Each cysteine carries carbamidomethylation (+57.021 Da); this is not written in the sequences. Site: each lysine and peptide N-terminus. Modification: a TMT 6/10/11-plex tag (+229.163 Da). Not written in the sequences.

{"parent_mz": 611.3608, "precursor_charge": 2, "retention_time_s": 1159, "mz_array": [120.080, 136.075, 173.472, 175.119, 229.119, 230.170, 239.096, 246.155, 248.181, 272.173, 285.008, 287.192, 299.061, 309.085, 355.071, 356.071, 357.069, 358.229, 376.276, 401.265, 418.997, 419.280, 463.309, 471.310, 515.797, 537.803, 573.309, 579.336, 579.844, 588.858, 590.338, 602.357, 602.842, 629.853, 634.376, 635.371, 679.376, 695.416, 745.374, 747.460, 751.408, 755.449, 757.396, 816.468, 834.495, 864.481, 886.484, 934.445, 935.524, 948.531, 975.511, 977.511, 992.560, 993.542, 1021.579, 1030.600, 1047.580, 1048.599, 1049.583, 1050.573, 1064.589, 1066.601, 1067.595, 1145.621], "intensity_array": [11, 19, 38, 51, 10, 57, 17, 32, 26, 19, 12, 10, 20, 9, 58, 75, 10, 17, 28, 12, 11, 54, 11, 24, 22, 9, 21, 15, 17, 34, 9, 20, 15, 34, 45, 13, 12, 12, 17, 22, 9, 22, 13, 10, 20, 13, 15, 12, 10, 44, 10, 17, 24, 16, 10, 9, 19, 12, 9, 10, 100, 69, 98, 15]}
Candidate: GALYLSNVR
Confidence in the match: 99%
Alternatives: none found
Modifications: only the fixed ones; Calculated mass: 1220.7080 Da; Error: -0.8 ppm; Explained intensity: 25%; Backbone bonds with an ion: 8 of 8; Protein's organism: Chlamydomonas reinhardtii; Order not shown by the fragments: none
Fragment annotation:
immonium Y	136.075
y1	175.119
intact tag	230.170
b1	287.192
b2	358.229
b3	471.310
p-H2O++	602.357
p-NH3++	602.842
b4	634.376
b5	747.460
y6	751.408
b6-H2O	816.468
b6	834.495
y7	864.481
y8	935.524
b7	948.531

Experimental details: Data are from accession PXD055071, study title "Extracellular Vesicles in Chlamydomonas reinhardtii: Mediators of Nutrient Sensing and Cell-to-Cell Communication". Species of origin: Chlamydomonas reinhardtii. Conditions of this sample: material: extracellular vesicles from culture medium. Protease for the digest: trypsin. For these measurements the instrument was Orbitrap Fusion and fragmentation was done by HCD.